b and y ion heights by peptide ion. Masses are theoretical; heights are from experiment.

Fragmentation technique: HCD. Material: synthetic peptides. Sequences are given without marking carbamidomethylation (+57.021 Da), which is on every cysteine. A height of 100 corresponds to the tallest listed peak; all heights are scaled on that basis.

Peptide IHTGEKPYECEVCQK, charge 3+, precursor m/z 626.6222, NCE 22
Ion at 251.150, int. 32 = b(2)
Ion at 352.198, int. 5 = b(3)
Ion at 463.740, int. 1 = b(8) 2+
Ion at 528.261, int. 2 = b(9) 2+
Ion at 534.270, int. 2 = y(4)
Ion at 606.755, int. 4 = y(9) 2+
Ion at 663.313, int. 1 = y(5)
Ion at 670.802, int. 2 = y(10) 2+
Ion at 672.798, int. 2 = b(11) 2+
Ion at 722.332, int. 1 = b(12) 2+
Ion at 735.324, int. 1 = y(11) 2+
Ion at 763.834, int. 15 = y(12) 2+
Ion at 814.358, int. 100 = y(13) 2+
Ion at 823.344, int. 2 = y(6)
Ion at 866.377, int. 2 = b(14) 2+
Ion at 882.888, int. 2 = y(14) 2+
Ion at 1212.502, int. 2 = y(9)

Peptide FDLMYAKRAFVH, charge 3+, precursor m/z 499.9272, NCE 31
Ion at 156.077, int. 100 = y(1)
Ion at 255.145, int. 8 = y(2)
Ion at 263.103, int. 40 = b(2)
Ion at 376.187, int. 9 = b(3)
Ion at 379.227, int. 3 = y(6) 2+
Ion at 402.214, int. 2 = y(3)
Ion at 414.746, int. 12 = y(7) 2+
Ion at 496.277, int. 49 = y(8) 2+
Ion at 561.797, int. 61 = y(9) 2+
Ion at 618.340, int. 70 = y(10) 2+
Ion at 629.352, int. 5 = y(5)
Ion at 675.853, int. 61 = y(11) 2+
Ion at 757.447, int. 6 = y(6)
Ion at 828.484, int. 10 = y(7)
Ion at 991.547, int. 10 = y(8)
Ion at 1096.561, int. 2 = b(9)
Ion at 1122.588, int. 2 = y(9)

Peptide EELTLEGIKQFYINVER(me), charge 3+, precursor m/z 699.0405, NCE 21
Ion at 189.135, int. 4 = y(1)
Ion at 259.092, int. 20 = b(2)
Ion at 266.148, int. 2 = y(4) 2+
Ion at 318.177, int. 8 = y(2)
Ion at 322.690, int. 14 = y(5) 2+
Ion at 372.177, int. 8 = b(3)
Ion at 404.222, int. 13 = y(6) 2+
Ion at 417.246, int. 10 = y(3)
Ion at 473.224, int. 6 = b(4)
Ion at 477.756, int. 8 = y(7) 2+
Ion at 531.289, int. 59 = y(4)
Ion at 541.785, int. 6 = y(8) 2+
Ion at 571.309, int. 9 = b(10) 2+
Ion at 586.308, int. 7 = b(5)
Ion at 605.833, int. 34 = y(9) 2+
Ion at 644.373, int. 64 = y(5)
Ion at 644.843, int. 13 = b(11) 2+
Ion at 662.375, int. 9 = y(10) 2+
Ion at 690.885, int. 77 = y(11) 2+
Ion at 715.351, int. 7 = b(6)
Ion at 726.374, int. 17 = b(12) 2+
Ion at 755.407, int. 100 = y(12) 2+
Ion at 772.372, int. 2 = b(7)
Ion at 782.917, int. 7 = b(13) 2+
Ion at 807.436, int. 46 = y(6)
Ion at 811.949, int. 66 = y(13) 2+
Ion at 839.938, int. 4 = b(14) 2+
Ion at 862.473, int. 70 = y(14) 2+
Ion at 885.456, int. 7 = b(8)
Ion at 889.472, int. 4 = b(15) 2+
Ion at 919.015, int. 55 = y(15) 2+
Ion at 954.504, int. 15 = y(7)
Ion at 983.536, int. 1 = y(16) 2+
Ion at 1082.563, int. 4 = y(8)
Ion at 1141.610, int. 2 = b(10)
Ion at 1288.678, int. 4 = b(11)
Ion at 1451.742, int. 1 = b(12)

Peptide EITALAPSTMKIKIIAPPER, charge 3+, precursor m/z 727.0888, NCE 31
Ion at 175.119, int. 12 = y(1)
Ion at 243.134, int. 16 = b(2)
Ion at 344.182, int. 9 = b(3)
Ion at 415.219, int. 15 = b(4)
Ion at 498.267, int. 30 = y(4)
Ion at 528.303, int. 5 = b(5)
Ion at 569.304, int. 17 = y(5)
Ion at 582.877, int. 2 = y(10) 2+
Ion at 599.340, int. 3 = b(6)
Ion at 648.397, int. 2 = y(11) 2+
Ion at 682.388, int. 17 = y(6)
Ion at 698.921, int. 4 = y(12) 2+
Ion at 742.437, int. 6 = y(13) 2+
Ion at 790.963, int. 100 = y(14) 2+
Ion at 795.472, int. 16 = y(7)
Ion at 826.482, int. 73 = y(15) 2+
Ion at 883.024, int. 33 = y(16) 2+
Ion at 918.542, int. 23 = y(17) 2+
Ion at 923.567, int. 14 = y(8)
Ion at 969.066, int. 42 = y(18) 2+
Ion at 1036.651, int. 10 = y(9)
Ion at 1164.746, int. 4 = y(10)
Ion at 1295.787, int. 2 = y(11)
Ion at 1580.919, int. 2 = y(14)

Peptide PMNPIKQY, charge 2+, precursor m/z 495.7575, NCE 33
Ion at 182.081, int. 96 = y(1)
Ion at 229.101, int. 99 = b(2)
Ion at 310.140, int. 26 = y(2)
Ion at 324.689, int. 9 = y(5) 2+
Ion at 343.143, int. 100 = b(3)
Ion at 405.221, int. 9 = b(7) 2+
Ion at 438.235, int. 65 = y(3)
Ion at 440.196, int. 27 = b(4)
Ion at 551.319, int. 9 = y(4)
Ion at 553.280, int. 21 = b(5)
Ion at 648.372, int. 68 = y(5)
Ion at 681.375, int. 13 = b(6)
Ion at 762.414, int. 37 = y(6)
Ion at 809.434, int. 5 = b(7)
Ion at 893.455, int. 13 = y(7)

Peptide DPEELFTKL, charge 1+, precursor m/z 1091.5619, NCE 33
Ion at 213.087, int. 10 = b(2)
Ion at 260.197, int. 18 = y(2)
Ion at 342.130, int. 30 = b(3)
Ion at 361.245, int. 14 = y(3)
Ion at 471.172, int. 100 = b(4)
Ion at 508.313, int. 22 = y(4)
Ion at 584.256, int. 76 = b(5)
Ion at 621.397, int. 12 = y(5)
Ion at 731.325, int. 29 = b(6)
Ion at 750.440, int. 6 = y(6)
Ion at 832.372, int. 13 = b(7)
Ion at 879.482, int. 2 = y(7)
Ion at 960.467, int. 2 = b(8)
Ion at 976.535, int. 27 = y(8)

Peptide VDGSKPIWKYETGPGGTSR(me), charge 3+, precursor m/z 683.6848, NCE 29
Ion at 189.135, int. 5 = y(1)
Ion at 215.103, int. 12 = b(2)
Ion at 272.124, int. 3 = b(3)
Ion at 294.659, int. 16 = y(6) 2+
Ion at 359.156, int. 9 = b(4)
Ion at 373.693, int. 2 = y(8) 2+
Ion at 434.236, int. 3 = y(4)
Ion at 487.251, int. 8 = b(5)
Ion at 491.257, int. 7 = y(5)
Ion at 506.285, int. 4 = b(9) 2+
Ion at 519.746, int. 2 = y(10) 2+
Ion at 583.794, int. 7 = y(11) 2+
Ion at 584.304, int. 3 = b(6)
Ion at 587.816, int. 10 = b(10) 2+
Ion at 588.310, int. 46 = y(6)
Ion at 645.331, int. 54 = y(7)
Ion at 652.338, int. 16 = b(11) 2+
Ion at 676.833, int. 13 = y(12) 2+
Ion at 697.388, int. 8 = b(7)
Ion at 702.862, int. 9 = b(12) 2+
Ion at 731.372, int. 8 = b(13) 2+
Ion at 733.375, int. 3 = y(13) 2+
Ion at 746.379, int. 55 = y(8)
Ion at 781.902, int. 100 = y(14) 2+
Ion at 845.949, int. 7 = y(15) 2+
Ion at 875.422, int. 37 = y(9)
Ion at 883.467, int. 17 = b(8)
Ion at 889.465, int. 2 = y(16) 2+
Ion at 917.976, int. 24 = y(17) 2+
Ion at 975.489, int. 23 = y(18) 2+
Ion at 1011.562, int. 9 = b(9)
Ion at 1038.485, int. 40 = y(10)
Ion at 1166.580, int. 5 = y(11)

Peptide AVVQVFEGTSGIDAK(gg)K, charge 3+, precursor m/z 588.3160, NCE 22
Ion at 147.113, int. 4 = y(1)
Ion at 171.113, int. 50 = b(2)
Ion at 270.181, int. 18 = b(3)
Ion at 288.161, int. 1 = y(4) 2+
Ion at 344.703, int. 4 = y(5) 2+
Ion at 373.214, int. 6 = y(6) 2+
Ion at 389.251, int. 4 = y(2)
Ion at 398.240, int. 11 = b(4)
Ion at 416.730, int. 13 = y(7) 2+
Ion at 460.288, int. 9 = y(3)
Ion at 467.254, int. 4 = y(8) 2+
Ion at 495.764, int. 8 = y(9) 2+
Ion at 497.308, int. 13 = b(5)
Ion at 560.286, int. 4 = y(10) 2+
Ion at 575.315, int. 43 = y(4)
Ion at 633.820, int. 36 = y(11) 2+
Ion at 644.377, int. 3 = b(6)
Ion at 683.354, int. 43 = y(12) 2+
Ion at 688.399, int. 10 = y(5)
Ion at 745.420, int. 23 = y(6)
Ion at 747.383, int. 49 = y(13) 2+
Ion at 773.419, int. 4 = b(7)
Ion at 796.918, int. 100 = y(14) 2+
Ion at 830.441, int. 4 = b(8)
Ion at 832.452, int. 17 = y(7)
Ion at 846.452, int. 3 = y(15) 2+
Ion at 931.488, int. 4 = b(9)
Ion at 933.500, int. 3 = y(8)
Ion at 990.521, int. 10 = y(9)
Ion at 1075.542, int. 2 = b(11)
Ion at 1119.564, int. 5 = y(10)
Ion at 1266.632, int. 5 = y(11)
Ion at 1365.701, int. 2 = y(12)

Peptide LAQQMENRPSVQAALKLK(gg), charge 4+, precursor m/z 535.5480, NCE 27
Ion at 185.128, int. 65 = b(2)
Ion at 261.156, int. 20 = y(1)
Ion at 308.213, int. 6 = y(4) 2+
Ion at 313.187, int. 35 = b(3)
Ion at 343.732, int. 13 = y(5) 2+
Ion at 374.240, int. 31 = y(2)
Ion at 379.250, int. 5 = y(6) 2+
Ion at 441.246, int. 23 = b(4)
Ion at 443.279, int. 5 = y(7) 2+
Ion at 486.240, int. 14 = b(8) 2+
Ion at 502.335, int. 50 = y(3)
Ion at 566.982, int. 8 = y(14) 3+
Ion at 572.286, int. 12 = b(5)
Ion at 578.282, int. 57 = b(10) 2+
Ion at 584.856, int. 8 = y(10) 2+
Ion at 609.668, int. 11 = y(15) 3+
Ion at 615.419, int. 100 = y(4)
Ion at 627.012, int. 4 = b(17) 3+
Ion at 627.817, int. 51 = b(11) 2+
Ion at 652.355, int. 18 = y(16) 3+
Ion at 662.907, int. 13 = y(11) 2+
Ion at 676.034, int. 39 = y(17) 3+
Ion at 686.456, int. 78 = y(5)
Ion at 691.846, int. 61 = b(12) 2+
Ion at 701.329, int. 4 = b(6)
Ion at 719.928, int. 25 = y(12) 2+
Ion at 727.364, int. 39 = b(13) 2+
Ion at 757.493, int. 90 = y(6)
Ion at 762.883, int. 9 = b(14) 2+
Ion at 784.449, int. 39 = y(13) 2+
Ion at 815.372, int. 6 = b(7)
Ion at 849.970, int. 42 = y(14) 2+
Ion at 885.552, int. 12 = y(7)
Ion at 913.999, int. 28 = y(15) 2+
Ion at 971.473, int. 11 = b(8)
Ion at 1155.557, int. 3 = b(10)
Ion at 1254.626, int. 3 = b(11)

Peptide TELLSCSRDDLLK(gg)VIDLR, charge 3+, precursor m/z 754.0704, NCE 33
Ion at 175.119, int. 8 = y(1)
Ion at 231.098, int. 86 = b(2)
Ion at 288.203, int. 86 = y(2)
Ion at 344.182, int. 35 = b(3)
Ion at 403.230, int. 7 = y(3)
Ion at 429.264, int. 6 = y(6) 2+
Ion at 457.266, int. 3 = b(4)
Ion at 485.806, int. 4 = y(7) 2+
Ion at 516.314, int. 13 = y(4)
Ion at 544.298, int. 2 = b(5)
Ion at 589.261, int. 4 = b(10) 2+
Ion at 615.382, int. 23 = y(5)
Ion at 735.425, int. 2 = y(11) 2+
Ion at 778.941, int. 6 = y(12) 2+
Ion at 823.414, int. 2 = b(13) 2+
Ion at 857.520, int. 18 = y(6)
Ion at 858.957, int. 20 = y(13) 2+
Ion at 902.473, int. 100 = y(14) 2+
Ion at 959.015, int. 78 = y(15) 2+
Ion at 970.604, int. 5 = y(7)
Ion at 1015.557, int. 74 = y(16) 2+
Ion at 1062.488, int. 1 = b(9)
Ion at 1080.078, int. 5 = y(17) 2+
Ion at 1083.688, int. 5 = y(8)
Ion at 1177.515, int. 9 = b(10)
Ion at 1198.715, int. 2 = y(9)
Ion at 1290.599, int. 5 = b(11)
Ion at 1403.683, int. 7 = b(12)

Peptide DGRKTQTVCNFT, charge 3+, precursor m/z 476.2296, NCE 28
Ion at 120.066, int. 62 = y(1)
Ion at 267.134, int. 9 = y(2)
Ion at 329.157, int. 3 = b(3)
Ion at 343.683, int. 2 = b(6) 2+
Ion at 394.206, int. 6 = b(7) 2+
Ion at 443.741, int. 48 = b(8) 2+
Ion at 457.252, int. 3 = b(4)
Ion at 523.756, int. 35 = b(9) 2+
Ion at 580.777, int. 100 = b(10) 2+
Ion at 654.312, int. 17 = b(11) 2+
Ion at 686.358, int. 3 = b(6)
Ion at 787.406, int. 2 = b(7)
Ion at 886.474, int. 4 = b(8)

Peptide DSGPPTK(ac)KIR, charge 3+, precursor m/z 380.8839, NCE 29
Ion at 175.119, int. 10 = y(1)
Ion at 203.066, int. 13 = b(2)
Ion at 288.203, int. 9 = y(2)
Ion at 293.705, int. 2 = y(4) 2+
Ion at 344.229, int. 6 = y(5) 2+
Ion at 392.756, int. 77 = y(6) 2+
Ion at 416.298, int. 12 = y(3)
Ion at 441.282, int. 86 = y(7) 2+
Ion at 469.793, int. 27 = y(8) 2+
Ion at 513.309, int. 5 = y(9) 2+
Ion at 586.404, int. 14 = y(4)
Ion at 687.451, int. 23 = y(5)
Ion at 784.504, int. 100 = y(6)

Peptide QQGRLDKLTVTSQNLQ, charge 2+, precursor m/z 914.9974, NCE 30
Ion at 147.076, int. 79 = y(1)
Ion at 257.124, int. 14 = b(2)
Ion at 260.160, int. 29 = y(2)
Ion at 374.203, int. 21 = y(3)
Ion at 583.331, int. 14 = b(5)
Ion at 589.294, int. 14 = y(5)
Ion at 664.370, int. 14 = b(12) 2+
Ion at 690.342, int. 18 = y(6)
Ion at 698.358, int. 71 = b(6)
Ion at 728.399, int. 46 = b(13) 2+
Ion at 785.421, int. 100 = b(14) 2+
Ion at 826.453, int. 29 = b(7)
Ion at 841.963, int. 96 = b(15) 2+
Ion at 939.537, int. 46 = b(8)
Ion at 1040.585, int. 32 = b(9)
Ion at 1139.653, int. 82 = b(10)
Ion at 1240.701, int. 46 = b(11)
Ion at 1327.733, int. 18 = b(12)
Ion at 1455.791, int. 25 = b(13)